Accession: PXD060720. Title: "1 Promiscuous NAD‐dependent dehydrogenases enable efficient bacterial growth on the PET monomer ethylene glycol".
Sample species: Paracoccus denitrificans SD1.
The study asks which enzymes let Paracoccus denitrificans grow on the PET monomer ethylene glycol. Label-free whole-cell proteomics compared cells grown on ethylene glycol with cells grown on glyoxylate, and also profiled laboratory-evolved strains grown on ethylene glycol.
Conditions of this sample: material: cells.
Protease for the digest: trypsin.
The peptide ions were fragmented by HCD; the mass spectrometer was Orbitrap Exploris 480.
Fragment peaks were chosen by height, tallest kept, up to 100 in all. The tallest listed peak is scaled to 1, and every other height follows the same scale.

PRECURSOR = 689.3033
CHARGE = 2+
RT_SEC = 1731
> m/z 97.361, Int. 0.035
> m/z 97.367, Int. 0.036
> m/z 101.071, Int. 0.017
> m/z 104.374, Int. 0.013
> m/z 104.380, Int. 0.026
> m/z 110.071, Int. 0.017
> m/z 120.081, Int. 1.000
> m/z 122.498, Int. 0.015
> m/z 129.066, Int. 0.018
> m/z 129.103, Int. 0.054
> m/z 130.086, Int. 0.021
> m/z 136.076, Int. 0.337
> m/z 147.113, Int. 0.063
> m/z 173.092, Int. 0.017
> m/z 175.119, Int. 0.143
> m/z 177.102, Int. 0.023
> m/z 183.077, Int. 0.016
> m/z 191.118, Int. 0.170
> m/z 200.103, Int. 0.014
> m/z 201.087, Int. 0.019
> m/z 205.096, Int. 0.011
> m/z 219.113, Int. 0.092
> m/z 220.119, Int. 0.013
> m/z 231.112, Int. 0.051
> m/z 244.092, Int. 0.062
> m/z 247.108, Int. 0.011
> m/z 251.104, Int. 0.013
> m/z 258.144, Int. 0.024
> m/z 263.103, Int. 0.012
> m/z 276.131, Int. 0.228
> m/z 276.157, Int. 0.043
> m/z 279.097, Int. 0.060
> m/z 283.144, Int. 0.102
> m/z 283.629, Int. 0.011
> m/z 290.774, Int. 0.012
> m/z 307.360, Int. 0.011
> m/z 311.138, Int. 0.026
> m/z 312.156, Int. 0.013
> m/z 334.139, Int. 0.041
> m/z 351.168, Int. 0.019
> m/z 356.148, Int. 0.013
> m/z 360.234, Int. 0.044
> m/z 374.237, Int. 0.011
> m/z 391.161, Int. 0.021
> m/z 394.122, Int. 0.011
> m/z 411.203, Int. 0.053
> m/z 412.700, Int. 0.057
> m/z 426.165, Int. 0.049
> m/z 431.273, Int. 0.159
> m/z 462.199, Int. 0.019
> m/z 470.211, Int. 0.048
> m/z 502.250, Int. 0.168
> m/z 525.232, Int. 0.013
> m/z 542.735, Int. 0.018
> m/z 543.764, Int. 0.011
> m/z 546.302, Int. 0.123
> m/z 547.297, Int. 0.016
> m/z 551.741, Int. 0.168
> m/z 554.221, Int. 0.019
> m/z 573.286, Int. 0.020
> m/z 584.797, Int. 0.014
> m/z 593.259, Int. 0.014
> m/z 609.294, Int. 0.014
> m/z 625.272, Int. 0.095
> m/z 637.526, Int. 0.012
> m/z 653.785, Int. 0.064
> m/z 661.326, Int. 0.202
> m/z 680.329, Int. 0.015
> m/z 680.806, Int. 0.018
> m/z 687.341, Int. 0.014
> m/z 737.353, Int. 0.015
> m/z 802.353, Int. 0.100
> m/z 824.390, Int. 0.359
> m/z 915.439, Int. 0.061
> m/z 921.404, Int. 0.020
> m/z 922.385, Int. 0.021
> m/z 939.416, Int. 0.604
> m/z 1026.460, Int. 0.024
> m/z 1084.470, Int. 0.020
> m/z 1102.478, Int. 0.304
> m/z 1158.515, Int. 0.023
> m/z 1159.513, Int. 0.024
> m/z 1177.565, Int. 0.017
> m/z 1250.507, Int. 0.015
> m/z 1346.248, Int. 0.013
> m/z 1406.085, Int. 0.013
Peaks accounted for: {"175.119": "y1", "360.234": "y3", "431.273": "y4", "546.302": "y5", "661.326": "y6", "824.390": "y7", "412.700": "y7(2+)", "939.416": "y8", "470.211": "y8(2+)", "1102.478": "y9", "551.741": "y9(2+)", "625.272": "y10(2+)", "653.785": "y11(2+)", "129.066": "b2", "276.131": "b3", "554.221": "b5", "921.404": "y8-H2O", "922.385": "y8-NH3", "1084.470": "y9-H2O", "542.735": "y9-H2O(2+)", "101.071": "a2", "680.806": "parent-NH3(2+)", "177.102": "GF-CO internal", "205.096": "GF internal", "244.092": "DAG internal", "251.104": "YD-CO internal", "279.097": "YD internal", "283.144": "FY-CO internal", "311.138": "FY internal", "394.122": "DYD internal", "426.165": "FYD internal", "120.081": "Imm-F", "136.076": "Imm-Y"}
Peptide candidates:
* AGFYDYDDAGKR, 0.99
Modifications: none | Chemical formula: C61H84N16O21 | Calculated monoisotopic mass: 1376.5997 Da | Backbone bonds with an ion: 10 of 11 | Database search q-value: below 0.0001 | Order taken from the database: G10-K11